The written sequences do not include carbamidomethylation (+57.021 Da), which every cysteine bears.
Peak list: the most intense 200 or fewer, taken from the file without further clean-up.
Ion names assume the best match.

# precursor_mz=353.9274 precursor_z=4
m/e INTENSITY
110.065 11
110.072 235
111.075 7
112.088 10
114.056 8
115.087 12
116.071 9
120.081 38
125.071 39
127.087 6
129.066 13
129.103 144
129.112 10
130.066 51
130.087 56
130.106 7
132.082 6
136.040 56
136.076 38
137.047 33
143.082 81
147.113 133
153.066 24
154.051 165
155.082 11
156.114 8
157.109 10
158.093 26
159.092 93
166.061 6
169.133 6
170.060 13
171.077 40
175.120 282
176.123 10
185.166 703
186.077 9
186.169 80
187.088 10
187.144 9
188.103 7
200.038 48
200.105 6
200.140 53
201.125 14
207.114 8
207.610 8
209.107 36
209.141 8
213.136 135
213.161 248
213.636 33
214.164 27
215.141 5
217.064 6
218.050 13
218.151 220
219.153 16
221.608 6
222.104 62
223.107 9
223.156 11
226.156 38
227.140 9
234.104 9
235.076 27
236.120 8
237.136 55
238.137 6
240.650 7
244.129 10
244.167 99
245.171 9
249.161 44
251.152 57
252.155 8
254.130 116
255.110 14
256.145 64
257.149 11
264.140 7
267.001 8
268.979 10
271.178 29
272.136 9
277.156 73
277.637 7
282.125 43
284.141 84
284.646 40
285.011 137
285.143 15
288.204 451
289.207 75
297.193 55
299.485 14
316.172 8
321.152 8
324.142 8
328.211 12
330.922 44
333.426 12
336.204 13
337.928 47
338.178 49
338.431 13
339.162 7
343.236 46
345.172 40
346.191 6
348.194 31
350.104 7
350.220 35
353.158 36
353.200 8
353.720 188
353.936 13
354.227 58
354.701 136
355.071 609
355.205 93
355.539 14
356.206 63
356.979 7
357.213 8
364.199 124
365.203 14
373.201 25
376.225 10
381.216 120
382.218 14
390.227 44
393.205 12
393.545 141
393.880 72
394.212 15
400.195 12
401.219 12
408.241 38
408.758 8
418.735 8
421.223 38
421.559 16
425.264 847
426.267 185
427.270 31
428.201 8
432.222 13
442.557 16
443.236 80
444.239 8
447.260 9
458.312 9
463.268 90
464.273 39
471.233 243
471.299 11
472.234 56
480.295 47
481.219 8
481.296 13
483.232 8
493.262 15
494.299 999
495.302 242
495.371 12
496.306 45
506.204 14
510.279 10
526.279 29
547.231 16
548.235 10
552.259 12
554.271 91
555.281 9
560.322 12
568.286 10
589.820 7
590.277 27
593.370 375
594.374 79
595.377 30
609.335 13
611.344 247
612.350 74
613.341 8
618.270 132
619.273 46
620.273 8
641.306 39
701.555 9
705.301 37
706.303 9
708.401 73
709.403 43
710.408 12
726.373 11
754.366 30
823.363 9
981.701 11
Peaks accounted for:
y1	175.120
y2	288.204
y3	425.264
y3 2+	213.136
y4	611.344
y5	708.401
y7 2+	418.735
y10 2+	589.820
y10 3+	393.545
y11 3+	442.557
b2	235.076
b3	350.104
b4	506.204
b7	705.301
y1-H2O	157.109
y1-NH3	158.093
y2-NH3	271.178
y3-NH3	408.241
y5-NH3 2+	346.191
b2-CH4SO	171.077
b2-H2O	217.064
b7-CH4SO	641.306
parent-CH4SO 4+	337.928
int. AGA	200.105
int. RAGA	356.206
int. DRAG	400.195
H immonium	110.072
R-NH3 immonium	112.088
W immonium	159.092
H immonium isotope	111.075
y1 isotope	176.123
y3 2+ isotope	213.636
y2 isotope	289.207
parent-CH4SO 4+ isotope	338.178
parent-CH4SO 4+ 2nd isotope	338.431
int. RAGA isotope	357.213
y10 3+ isotope	393.880
y10 3+ 2nd isotope	394.212
y3 isotope	426.267
y3 2nd isotope	427.270
y4 isotope	612.350
b7 isotope	706.303
y5 isotope	709.403
y5 2nd isotope	710.408
Proposed sequence: SM(+15.99)DRAGAPWHLR 99%
Modified residues: oxidation on M2; Molecular formula: C60H93N21O17S; Theoretical neutral mass: 1411.6779 Da; Share of listed intensity explained: 30%; Neutral mass: 1411.680 Da

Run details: The biological source of the sample is Homo sapiens. Enzyme: trypsin. Peptide fragmentation: HCD.